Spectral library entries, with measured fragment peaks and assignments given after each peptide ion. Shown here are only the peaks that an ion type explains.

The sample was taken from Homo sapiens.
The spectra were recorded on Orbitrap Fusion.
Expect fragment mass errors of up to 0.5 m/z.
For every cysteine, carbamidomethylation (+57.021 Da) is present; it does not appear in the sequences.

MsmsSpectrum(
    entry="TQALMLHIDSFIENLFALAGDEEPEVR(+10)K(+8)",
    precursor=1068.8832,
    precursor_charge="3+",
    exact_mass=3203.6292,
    peaks={230.1: (30, "b_2"), 301.1: (25, "b_3"), 420.3: (16, "y_3"), 510.3: (12, "y_8 2+"), 574.4: (12, "y_10 2+"), 628.4: (11, "y_5-H2O"), 629.4: (15, "b_11 2+ or y_5-NH3"), 646.4: (47, "y_5"), 647.4: (13, "y_5 iso1"), 666.5: (12, "y_12 2+"), 750.6: (37, "b_13 2+"), 775.5: (19, "y_6"), 795.5: (14, "b_7"), 807.3: (18, "b_14 2+"), 864.1: (47, "b_15 2+"), 904.5: (33, "y_7"), 905.4: (13, "y_7 iso1"), 1019.5: (17, "y_8"), 1023.5: (12, "b_9"), 1076.5: (100, "y_9"), 1077.5: (51, "y_9 iso1"), 1110.6: (13, "b_10"), 1129.5: (11, "y_10-H2O"), 1147.5: (91, "y_10"), 1148.5: (50, "y_10 iso1"), 1239.6: (18, "b_11-H2O"), 1240.5: (21, "b_11-NH3"), 1257.6: (24, "b_11"), 1258.6: (22, "b_11 iso1"), 1260.6: (57, "y_11"), 1261.6: (33, "y_11 iso1"), 1330.7: (14, "y_23 2+"), 1331.6: (57, "y_12"), 1332.7: (38, "y_12 iso1"), 1370.6: (18, "b_12"), 1371.6: (19, "b_12 iso1"), 1478.7: (37, "y_13"), 1479.7: (36, "y_13 iso1"), 1499.6: (13, "b_13"), 1500.7: (15, "b_13 iso1"), 1613.7: (12, "b_14")}
)
Probability: 99%